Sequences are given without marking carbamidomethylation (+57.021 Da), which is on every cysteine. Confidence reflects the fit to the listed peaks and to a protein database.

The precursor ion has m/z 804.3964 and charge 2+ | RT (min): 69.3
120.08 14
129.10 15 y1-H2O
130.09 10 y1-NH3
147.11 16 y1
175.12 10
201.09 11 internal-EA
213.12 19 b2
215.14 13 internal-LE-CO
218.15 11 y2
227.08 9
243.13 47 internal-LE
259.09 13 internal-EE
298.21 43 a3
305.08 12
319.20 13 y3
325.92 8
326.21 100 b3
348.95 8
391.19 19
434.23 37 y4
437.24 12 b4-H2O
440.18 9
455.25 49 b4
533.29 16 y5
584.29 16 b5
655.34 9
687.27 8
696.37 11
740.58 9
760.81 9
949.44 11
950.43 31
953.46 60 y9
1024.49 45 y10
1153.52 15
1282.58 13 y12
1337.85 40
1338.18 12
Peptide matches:
1) [+27.9949]-LALEEAGAEYVDTAK (strong, 90%)
Chemical formula: C70H110N16O27 | Theoretical neutral mass: 1606.7726 Da | Precursor error: +3.5 ppm | Matched intensity: 69% | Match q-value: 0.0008 | From protein: Glutathione S-transferase (SMACR_12864, A0A8S8ZIX0) | Position in protein: 104-118 | Stretches of unproven order: L1-A2, G7-Y10

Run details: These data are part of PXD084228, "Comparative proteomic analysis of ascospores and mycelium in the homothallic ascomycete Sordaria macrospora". Species: Sordaria macrospora. Sample details: genotype: wild type; medium: SWG medium. Cleavage enzyme: trypsin. The measurements used Q Exactive HF as the mass spectrometer and HCD for fragmentation.